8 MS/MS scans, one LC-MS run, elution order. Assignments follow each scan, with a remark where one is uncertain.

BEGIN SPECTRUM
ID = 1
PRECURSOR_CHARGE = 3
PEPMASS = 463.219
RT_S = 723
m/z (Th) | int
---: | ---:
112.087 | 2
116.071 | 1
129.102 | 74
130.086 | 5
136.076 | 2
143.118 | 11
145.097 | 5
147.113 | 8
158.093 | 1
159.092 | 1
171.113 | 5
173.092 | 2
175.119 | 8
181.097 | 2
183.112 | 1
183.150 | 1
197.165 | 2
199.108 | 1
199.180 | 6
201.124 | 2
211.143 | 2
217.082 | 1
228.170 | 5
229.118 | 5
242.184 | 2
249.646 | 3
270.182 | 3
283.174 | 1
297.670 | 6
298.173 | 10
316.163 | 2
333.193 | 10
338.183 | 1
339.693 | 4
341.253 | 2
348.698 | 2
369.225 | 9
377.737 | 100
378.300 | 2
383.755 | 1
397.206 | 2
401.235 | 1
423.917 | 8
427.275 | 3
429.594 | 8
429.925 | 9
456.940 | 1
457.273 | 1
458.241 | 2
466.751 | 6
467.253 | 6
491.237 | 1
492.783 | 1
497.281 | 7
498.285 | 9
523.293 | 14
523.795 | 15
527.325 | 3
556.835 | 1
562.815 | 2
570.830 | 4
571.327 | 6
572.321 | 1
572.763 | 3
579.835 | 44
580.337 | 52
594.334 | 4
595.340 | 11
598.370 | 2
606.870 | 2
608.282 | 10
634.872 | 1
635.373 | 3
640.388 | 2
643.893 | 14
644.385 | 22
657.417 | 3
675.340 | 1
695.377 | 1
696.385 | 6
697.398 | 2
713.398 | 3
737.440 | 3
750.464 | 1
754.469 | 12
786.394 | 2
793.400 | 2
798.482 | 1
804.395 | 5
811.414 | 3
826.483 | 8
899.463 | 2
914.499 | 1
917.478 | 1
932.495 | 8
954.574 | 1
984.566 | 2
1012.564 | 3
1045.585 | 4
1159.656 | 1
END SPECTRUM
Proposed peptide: TAAYYASRPCER
Certainty: good, 90%
Modifications: none
Calculated monoisotopic mass: 1386.6350 Da
Protein: C_GCAxxG_C_C family protein (Amuc_2054, B2UP93)
Peaks accounted for: 608.282 (y10++), 175.119 (y1), 145.097 (a2), 572.763 (y9++), 112.087 (immonium R-NH3), 136.076 (immonium Y), 173.092 (b2), 158.093 (y1-NH3)
Probable second peptide in the scan: VKLLKERGEWK, 3+, precursor 462.61. Ions: 147.113 (y1), 228.170 (b2), 333.193 (y2), 341.253 (b3), 804.395 (y6), 932.495 (y7), 1045.585 (y8)

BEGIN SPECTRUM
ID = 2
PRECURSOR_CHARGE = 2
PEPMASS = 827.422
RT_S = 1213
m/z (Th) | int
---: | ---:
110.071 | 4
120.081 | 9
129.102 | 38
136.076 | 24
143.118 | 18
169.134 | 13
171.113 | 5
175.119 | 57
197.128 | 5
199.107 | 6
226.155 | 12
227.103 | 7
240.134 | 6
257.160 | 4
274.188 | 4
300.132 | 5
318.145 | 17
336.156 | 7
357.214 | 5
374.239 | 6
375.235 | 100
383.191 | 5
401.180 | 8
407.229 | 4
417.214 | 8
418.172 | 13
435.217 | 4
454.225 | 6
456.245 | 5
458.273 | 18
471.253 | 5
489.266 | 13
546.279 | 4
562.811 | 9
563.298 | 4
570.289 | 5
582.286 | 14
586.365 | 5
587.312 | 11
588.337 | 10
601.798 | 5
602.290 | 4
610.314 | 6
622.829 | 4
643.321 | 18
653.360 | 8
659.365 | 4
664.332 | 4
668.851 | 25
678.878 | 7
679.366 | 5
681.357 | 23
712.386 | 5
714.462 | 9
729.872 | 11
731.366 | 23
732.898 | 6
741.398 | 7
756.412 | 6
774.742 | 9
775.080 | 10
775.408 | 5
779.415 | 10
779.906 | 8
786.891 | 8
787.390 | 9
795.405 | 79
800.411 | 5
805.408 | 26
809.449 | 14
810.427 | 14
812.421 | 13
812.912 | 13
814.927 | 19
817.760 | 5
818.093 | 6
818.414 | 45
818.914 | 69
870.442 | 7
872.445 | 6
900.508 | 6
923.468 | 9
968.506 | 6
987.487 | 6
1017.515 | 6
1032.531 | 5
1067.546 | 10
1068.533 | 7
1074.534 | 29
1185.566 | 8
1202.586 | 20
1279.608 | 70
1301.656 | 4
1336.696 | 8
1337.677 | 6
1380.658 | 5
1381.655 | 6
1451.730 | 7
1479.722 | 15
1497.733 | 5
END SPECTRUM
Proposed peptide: FSTVQGFRGSPDTVR
Certainty: firm, 99%
Modifications: none
Calculated monoisotopic mass: 1652.8271 Da
Protein: Catalase (Amuc_2070, B2UPA8)
Peaks accounted for: 375.235 (y3), 1279.608 (b12), 818.914 (parent-NH3++), 175.119 (y1), 818.414 (parent-H2O++), 1074.534 (y10-NH3), 731.366 (y7), 1202.586 (y11-NH3), 318.145 (b3-H2O), 1479.722 (b14), 587.312 (y5), 120.081 (immonium F), 923.468 (b8), 417.214 (b4-H2O), 1451.730 (a14), 336.156 (b3), 870.442 (y8-NH3), 1381.655 (b13 isotope), 1017.515 (y9-NH3), 610.314 (y11++), 570.289 (y5-NH3), 1380.658 (b13), 601.798 (y11-NH3++), 546.279 (y10++), 407.229 (a4), 435.217 (b4), 257.160 (y2-NH3), 602.290 (b6-H2O), 274.188 (y2), 1301.656 (y12-NH3)

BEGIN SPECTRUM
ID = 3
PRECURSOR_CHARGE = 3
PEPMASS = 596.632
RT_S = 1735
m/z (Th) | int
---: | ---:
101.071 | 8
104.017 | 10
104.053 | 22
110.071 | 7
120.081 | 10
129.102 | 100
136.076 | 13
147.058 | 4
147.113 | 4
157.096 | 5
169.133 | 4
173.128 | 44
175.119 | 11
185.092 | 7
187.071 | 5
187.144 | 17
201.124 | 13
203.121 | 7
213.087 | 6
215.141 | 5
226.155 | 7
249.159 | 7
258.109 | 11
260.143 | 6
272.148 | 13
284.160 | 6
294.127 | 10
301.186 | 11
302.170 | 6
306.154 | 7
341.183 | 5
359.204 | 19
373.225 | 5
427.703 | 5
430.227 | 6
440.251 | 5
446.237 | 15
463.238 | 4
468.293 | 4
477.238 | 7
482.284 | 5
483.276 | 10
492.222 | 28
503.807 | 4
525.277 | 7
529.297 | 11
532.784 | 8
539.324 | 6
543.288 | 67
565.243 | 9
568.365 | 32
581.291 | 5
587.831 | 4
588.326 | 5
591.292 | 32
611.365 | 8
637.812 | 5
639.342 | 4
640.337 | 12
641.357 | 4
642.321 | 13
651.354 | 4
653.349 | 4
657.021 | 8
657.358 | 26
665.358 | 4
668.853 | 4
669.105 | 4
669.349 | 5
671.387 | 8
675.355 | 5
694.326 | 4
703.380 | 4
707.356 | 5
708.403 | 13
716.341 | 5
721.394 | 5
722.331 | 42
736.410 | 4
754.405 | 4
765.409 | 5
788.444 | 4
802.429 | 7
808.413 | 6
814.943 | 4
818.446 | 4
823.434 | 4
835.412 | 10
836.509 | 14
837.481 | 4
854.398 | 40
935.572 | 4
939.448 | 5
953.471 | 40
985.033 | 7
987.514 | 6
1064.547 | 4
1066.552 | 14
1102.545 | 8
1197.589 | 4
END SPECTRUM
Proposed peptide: GALREDPDVIMVGEMR
Certainty: firm, 99%
Modifications: none
Calculated monoisotopic mass: 1786.8706 Da
Protein: Twitching motility protein (Amuc_0165, B2ULW5)
Peaks accounted for: 722.331 (y6), 854.398 (b8), 953.471 (b9), 591.292 (y5), 492.222 (y4), 104.053 (immonium M), 1066.552 (b10), 642.321 (b6), 175.119 (y1), 835.412 (y7), 101.071 (a2), 477.238 (b9++), 306.154 (y2), 427.703 (b8++), 1197.589 (b11)

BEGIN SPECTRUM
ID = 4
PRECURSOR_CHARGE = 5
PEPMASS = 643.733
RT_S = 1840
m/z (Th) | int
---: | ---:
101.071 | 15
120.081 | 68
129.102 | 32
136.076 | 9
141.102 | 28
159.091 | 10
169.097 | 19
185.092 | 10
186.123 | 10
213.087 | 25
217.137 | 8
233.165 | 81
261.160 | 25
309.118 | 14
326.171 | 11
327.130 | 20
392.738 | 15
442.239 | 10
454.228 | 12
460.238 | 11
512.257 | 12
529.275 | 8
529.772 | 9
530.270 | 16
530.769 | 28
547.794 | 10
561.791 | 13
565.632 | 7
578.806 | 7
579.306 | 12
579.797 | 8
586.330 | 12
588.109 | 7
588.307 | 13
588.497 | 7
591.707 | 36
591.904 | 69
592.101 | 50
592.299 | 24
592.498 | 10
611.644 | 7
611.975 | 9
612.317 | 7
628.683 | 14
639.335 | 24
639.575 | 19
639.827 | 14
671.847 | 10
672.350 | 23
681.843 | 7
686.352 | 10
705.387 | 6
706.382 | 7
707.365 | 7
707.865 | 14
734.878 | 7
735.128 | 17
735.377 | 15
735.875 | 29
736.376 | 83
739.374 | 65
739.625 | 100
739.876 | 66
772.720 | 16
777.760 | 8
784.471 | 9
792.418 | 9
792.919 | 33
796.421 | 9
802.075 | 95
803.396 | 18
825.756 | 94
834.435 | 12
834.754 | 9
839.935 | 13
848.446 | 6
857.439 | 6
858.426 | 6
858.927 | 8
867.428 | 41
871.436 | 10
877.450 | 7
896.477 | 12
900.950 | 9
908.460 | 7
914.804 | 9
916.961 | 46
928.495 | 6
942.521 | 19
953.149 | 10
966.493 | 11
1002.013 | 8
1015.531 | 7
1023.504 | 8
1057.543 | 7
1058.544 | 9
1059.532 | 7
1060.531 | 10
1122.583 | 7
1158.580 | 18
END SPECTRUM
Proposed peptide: FLPDLQGKPSEAVVEELARTDEGYKHASK
Certainty: firm, 99%
Modifications: none
Calculated monoisotopic mass: 3213.6306 Da
Peaks accounted for: 233.165 (a2), 591.904 (y27^5 isotope), 120.081 (immonium F), 592.101 (y27^5 2nd isotope), 916.961 (y16++), 867.428 (y15++), 591.707 (y27^5), 129.102 (y1-H2O), 261.160 (b2), 592.299 (y27^5 3rd isotope), 1158.580 (y21++), 772.720 (y21+++), 101.071 (immonium Q), 834.435 (y23+++), 586.330 (b5), 454.228 (int PDLQ), 460.238 (y8++), 966.493 (y17++), 326.171 (int LPD), 953.149 (y26+++), 442.239 (y4), 611.975 (y16+++ isotope), 914.804 (y25+++), 136.076 (immonium Y), 1002.013 (y18++), 858.927 (y15-H2O++ isotope), 611.644 (y16+++), 681.843 (y12++), 858.426 (y15-H2O++)

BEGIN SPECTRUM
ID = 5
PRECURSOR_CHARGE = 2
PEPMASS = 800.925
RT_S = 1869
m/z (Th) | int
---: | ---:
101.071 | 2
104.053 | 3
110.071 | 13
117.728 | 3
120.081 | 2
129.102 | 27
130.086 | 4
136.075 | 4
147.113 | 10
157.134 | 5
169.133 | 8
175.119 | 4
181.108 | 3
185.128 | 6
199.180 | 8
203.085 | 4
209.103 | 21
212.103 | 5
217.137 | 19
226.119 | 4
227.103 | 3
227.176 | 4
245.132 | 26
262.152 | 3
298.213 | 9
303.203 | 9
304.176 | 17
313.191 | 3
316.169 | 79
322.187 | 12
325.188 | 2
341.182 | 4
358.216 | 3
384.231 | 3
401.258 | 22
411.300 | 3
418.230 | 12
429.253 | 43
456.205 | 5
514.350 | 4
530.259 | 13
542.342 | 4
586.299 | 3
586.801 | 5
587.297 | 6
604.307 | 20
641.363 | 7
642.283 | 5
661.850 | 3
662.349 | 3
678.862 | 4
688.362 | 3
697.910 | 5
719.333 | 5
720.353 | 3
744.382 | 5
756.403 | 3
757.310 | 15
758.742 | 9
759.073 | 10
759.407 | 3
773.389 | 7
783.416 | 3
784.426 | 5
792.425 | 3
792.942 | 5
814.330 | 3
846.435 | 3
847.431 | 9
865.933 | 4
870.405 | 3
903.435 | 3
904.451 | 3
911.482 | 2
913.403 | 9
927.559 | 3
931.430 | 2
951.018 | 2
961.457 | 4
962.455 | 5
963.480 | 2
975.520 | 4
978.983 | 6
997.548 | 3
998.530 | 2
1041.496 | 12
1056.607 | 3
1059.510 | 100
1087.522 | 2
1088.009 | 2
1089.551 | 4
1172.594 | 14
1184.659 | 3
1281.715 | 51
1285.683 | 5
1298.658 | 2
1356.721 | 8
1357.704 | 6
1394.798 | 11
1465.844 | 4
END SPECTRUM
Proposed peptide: MAIDPKLIDDLNSR
Certainty: good, 90%
Modifications: none
Calculated monoisotopic mass: 1599.8290 Da
Protein: Carboxyl transferase (Amuc_0201, B2UM96)
Peaks accounted for: 316.169 (b3), 604.307 (y5), 719.333 (y6), 1285.683 (y11), 175.119 (y1), 203.085 (b2), 997.548 (b9), 662.349 (b12-NH3++ isotope), 262.152 (y2), 586.299 (y5-H2O), 661.850 (b12-NH3++), 104.053 (immonium M)

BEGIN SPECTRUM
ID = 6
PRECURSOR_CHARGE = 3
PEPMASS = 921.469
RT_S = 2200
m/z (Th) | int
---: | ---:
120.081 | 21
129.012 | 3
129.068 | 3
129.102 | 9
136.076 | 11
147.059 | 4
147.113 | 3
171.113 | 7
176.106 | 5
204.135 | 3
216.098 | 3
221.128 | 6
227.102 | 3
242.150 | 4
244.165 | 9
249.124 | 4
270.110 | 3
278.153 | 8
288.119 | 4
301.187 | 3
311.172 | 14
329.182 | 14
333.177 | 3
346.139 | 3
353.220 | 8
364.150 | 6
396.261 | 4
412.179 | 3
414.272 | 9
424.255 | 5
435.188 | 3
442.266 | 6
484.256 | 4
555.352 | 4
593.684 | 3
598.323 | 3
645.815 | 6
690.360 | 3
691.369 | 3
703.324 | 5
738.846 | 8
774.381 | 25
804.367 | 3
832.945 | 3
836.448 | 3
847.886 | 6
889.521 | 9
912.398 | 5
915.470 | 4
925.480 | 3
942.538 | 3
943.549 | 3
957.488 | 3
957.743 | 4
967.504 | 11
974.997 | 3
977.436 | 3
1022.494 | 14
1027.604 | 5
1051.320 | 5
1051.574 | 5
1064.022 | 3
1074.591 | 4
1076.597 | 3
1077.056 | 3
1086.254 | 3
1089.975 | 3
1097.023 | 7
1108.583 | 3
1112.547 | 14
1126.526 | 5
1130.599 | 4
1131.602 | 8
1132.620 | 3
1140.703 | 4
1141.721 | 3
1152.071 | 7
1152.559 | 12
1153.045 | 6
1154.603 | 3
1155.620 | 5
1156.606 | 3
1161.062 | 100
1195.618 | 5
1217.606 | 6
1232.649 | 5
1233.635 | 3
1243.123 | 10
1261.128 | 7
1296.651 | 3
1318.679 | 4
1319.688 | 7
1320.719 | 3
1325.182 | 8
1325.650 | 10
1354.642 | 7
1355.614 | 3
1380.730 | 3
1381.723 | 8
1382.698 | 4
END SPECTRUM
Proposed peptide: IGASLPPSMEDRVVDIDLRGTFDMK
Certainty: good, 90%
Modifications: none
Calculated monoisotopic mass: 2761.3779 Da
Protein: Non-specific serine/threonine protein kinase (Amuc_1769, B2UMN1)
Peaks accounted for: 1161.062 (y20++), 120.081 (immonium F), 329.182 (b4), 1112.547 (y19++), 311.172 (b4-H2O), 1152.559 (y20-NH3++), 967.504 (y8), 1243.123 (b23++), 414.272 (a5), 129.102 (y1-H2O), 278.153 (y2), 1261.128 (y22++), 171.113 (b2), 1152.071 (y20-H2O++), 221.128 (int TF-CO), 364.150 (int TFD), 1217.606 (y21++), 442.266 (b5), 424.255 (b5-H2O), 1195.618 (y10), 249.124 (int TF), 484.256 (y8++), 242.150 (b3), 915.470 (parent-H2O+++), 832.945 (y14++), 301.187 (a4), 346.139 (int TFD-H2O), 147.113 (y1), 1064.022 (y18++), 1296.651 (y23++), 216.098 (int GAS)

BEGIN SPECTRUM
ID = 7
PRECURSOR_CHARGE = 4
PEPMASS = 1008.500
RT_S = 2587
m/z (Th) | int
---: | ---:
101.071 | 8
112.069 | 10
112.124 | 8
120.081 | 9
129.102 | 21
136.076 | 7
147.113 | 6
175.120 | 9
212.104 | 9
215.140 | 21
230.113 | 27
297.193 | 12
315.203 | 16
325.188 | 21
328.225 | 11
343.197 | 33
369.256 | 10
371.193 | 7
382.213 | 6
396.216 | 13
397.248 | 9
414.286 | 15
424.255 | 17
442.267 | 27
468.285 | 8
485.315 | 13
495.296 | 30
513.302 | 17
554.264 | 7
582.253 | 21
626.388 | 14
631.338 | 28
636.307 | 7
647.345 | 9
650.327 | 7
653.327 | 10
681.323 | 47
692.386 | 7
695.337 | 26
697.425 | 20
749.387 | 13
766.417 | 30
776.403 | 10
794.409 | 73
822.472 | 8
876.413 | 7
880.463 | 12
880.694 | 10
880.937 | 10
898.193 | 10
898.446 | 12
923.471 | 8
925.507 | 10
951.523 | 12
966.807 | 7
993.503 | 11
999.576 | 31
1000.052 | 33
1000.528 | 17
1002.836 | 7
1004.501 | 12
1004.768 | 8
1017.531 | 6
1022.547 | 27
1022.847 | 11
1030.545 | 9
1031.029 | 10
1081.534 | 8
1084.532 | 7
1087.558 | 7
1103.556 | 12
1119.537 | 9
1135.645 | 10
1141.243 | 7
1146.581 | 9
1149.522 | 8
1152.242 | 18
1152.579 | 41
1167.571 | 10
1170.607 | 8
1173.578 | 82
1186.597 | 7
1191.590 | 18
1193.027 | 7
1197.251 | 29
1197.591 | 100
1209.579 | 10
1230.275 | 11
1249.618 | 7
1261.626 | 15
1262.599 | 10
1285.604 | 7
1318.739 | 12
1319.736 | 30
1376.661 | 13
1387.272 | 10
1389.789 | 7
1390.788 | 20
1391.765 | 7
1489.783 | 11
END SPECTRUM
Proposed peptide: AGTLVAPNGWSPEHGPREDGVM(ox)HDQQLIAELFSNTIK
Certainty: tentative, 45%
Close rivals: AGTLVAPNGWSPEHGPREDGVM(ox)HDQQIIAELFSNTIK, tentative, 45%
I/L variants: identical fragment masses.
Peaks accounted for (best match): 1197.591 (y32+++ isotope), 1173.578 (y31+++), 1152.579 (y20++), 343.197 (b4), 495.296 (b6-H2O), 1197.251 (y32+++), 1022.547 (y9), 230.113 (b3), 442.267 (b5), 325.188 (b4-H2O), 129.102 (y1-H2O), 513.302 (b6), 424.255 (b5-H2O), 315.203 (a4), 951.523 (y8), 1230.275 (y33+++), 993.503 (y17-NH3++), 1135.645 (y10), 1262.599 (b13-H2O), 120.081 (immonium F), 1030.545 (y18++), 212.104 (b3-H2O), 101.071 (a2), 822.472 (y7), 382.213 (int VAPN), 147.113 (y1)

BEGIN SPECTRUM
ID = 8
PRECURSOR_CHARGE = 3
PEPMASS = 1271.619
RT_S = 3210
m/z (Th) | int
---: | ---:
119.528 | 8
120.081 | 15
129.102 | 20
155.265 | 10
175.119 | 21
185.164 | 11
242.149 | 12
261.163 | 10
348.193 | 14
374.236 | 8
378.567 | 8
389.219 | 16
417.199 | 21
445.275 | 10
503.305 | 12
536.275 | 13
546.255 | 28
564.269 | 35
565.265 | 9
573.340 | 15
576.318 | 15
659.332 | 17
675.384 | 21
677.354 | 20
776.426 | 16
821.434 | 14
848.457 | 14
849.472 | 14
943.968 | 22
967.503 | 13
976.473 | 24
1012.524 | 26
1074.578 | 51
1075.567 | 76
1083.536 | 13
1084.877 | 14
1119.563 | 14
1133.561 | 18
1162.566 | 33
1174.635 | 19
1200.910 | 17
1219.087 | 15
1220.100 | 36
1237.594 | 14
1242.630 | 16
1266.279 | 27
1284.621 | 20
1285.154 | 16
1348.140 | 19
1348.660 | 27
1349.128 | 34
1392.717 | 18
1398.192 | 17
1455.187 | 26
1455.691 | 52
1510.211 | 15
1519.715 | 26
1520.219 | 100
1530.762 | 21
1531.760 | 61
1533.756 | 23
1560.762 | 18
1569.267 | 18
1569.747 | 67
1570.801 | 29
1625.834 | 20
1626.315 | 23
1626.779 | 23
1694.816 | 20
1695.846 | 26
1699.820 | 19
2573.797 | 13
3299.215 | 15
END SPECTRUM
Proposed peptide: LTDSFLVENVEEGCAHAIHNAEVMKVGEDVMANLK
Certainty: good, 90%
Modifications: none
Calculated monoisotopic mass: 3811.8219 Da
Protein: SSS sodium solute transporter superfamily (Amuc_0970, B2UQR7)
Peaks accounted for: 1569.747 (b29++), 564.269 (b5), 546.255 (b5-H2O), 976.473 (y9), 417.199 (b4), 675.384 (y6), 677.354 (b6), 129.102 (y1-H2O), 1348.140 (y25++), 659.332 (b6-H2O), 776.426 (b7), 120.081 (immonium F), 1219.087 (y23++), 1510.211 (y28-H2O++), 576.318 (y5), 348.193 (int SFL), 536.275 (a5), 445.275 (y4), 374.236 (y3)

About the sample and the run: The origin of the sample is Akkermansia muciniphila ATCC BAA-835. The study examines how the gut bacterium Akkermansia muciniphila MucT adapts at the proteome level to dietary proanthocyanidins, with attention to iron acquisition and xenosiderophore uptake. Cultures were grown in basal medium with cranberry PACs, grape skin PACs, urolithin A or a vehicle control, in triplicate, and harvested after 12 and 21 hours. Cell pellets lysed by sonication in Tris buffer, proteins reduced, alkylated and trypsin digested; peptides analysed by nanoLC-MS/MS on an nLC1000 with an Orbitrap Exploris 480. Experimental condition: strain: MucT (ATCC BAA-835); material: cells; medium: basal medium; treatment: vehicle control; time: 21 h. The protein sample was treated with trypsin for digestion. The mass spectrometer used was Orbitrap Exploris 480, with HCD as the fragmentation method.